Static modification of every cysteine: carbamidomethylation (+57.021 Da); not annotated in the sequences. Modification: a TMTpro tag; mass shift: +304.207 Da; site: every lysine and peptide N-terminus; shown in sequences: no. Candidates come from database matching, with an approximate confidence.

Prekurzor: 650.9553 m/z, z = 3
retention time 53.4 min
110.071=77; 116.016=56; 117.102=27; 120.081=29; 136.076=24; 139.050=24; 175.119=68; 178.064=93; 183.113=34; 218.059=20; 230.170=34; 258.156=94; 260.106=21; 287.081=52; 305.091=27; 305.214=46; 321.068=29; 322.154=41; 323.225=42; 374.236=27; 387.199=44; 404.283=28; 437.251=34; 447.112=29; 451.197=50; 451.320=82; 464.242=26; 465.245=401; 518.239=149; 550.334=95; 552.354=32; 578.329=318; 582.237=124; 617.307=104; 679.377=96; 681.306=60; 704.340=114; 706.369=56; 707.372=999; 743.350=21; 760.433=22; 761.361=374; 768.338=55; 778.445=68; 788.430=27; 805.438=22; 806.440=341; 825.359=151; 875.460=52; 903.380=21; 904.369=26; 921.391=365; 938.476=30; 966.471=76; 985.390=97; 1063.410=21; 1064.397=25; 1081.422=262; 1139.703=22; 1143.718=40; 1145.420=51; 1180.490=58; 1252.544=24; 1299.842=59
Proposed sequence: CIEVCCGSVMEM[Oxidation]R
Certainty: 99%
Modifications: oxidation on M12 | Formula: C70[13C]7H132N20[15N]2O26S5 | Theoretical neutral mass: 1949.8462 Da | Error: -1.1 ppm | Explained intensity: 83% | Backbone bonds with an ion: 12 of 12 | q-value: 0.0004 | Neutral mass: 1949.844 Da
Peak labels: 175.12 y1; 322.15 y2; 451.20 y3; 582.24 y4; 681.31 y5; 768.34 y6; 825.36 y7; 985.39 y8; 1145.42 y9; 465.25 b1; 578.33 b2; 707.37 b3; 806.44 b4; 966.47 b5; 258.16 y2-CH4SO; 387.20 y3-CH4SO; 518.24 y4-CH4SO; 617.31 y5-CH4SO; 704.34 y6-CH4SO; 761.36 y7-CH4SO; 921.39 y8-CH4SO; 1081.42 y9-CH4SO; 1180.49 y10-CH4SO; 788.43 b4-H2O; 1252.54 b8-H2O; 437.25 a1; 550.33 a2; 679.38 a3; 778.45 a4; 938.48 a5; 218.06 internal CG; 260.11 internal VC; 287.08 internal CGS-H2O; 305.09 internal CGS; 321.07 internal CC; 305.21 intact tag

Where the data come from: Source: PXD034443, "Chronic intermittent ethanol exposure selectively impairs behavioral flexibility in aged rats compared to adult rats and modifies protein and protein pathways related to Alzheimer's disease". The sample is from Rattus norvegicus. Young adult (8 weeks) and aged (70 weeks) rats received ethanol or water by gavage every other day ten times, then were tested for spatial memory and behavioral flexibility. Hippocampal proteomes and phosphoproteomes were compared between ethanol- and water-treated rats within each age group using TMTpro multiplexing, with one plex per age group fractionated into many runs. Sample details: material: hippocampus; time: young adult (8 weeks old at start); tmt mix: ethanol gavage and water gavage rats; fraction: 19. For digestion, trypsin was used. Data were collected on Q Exactive HF.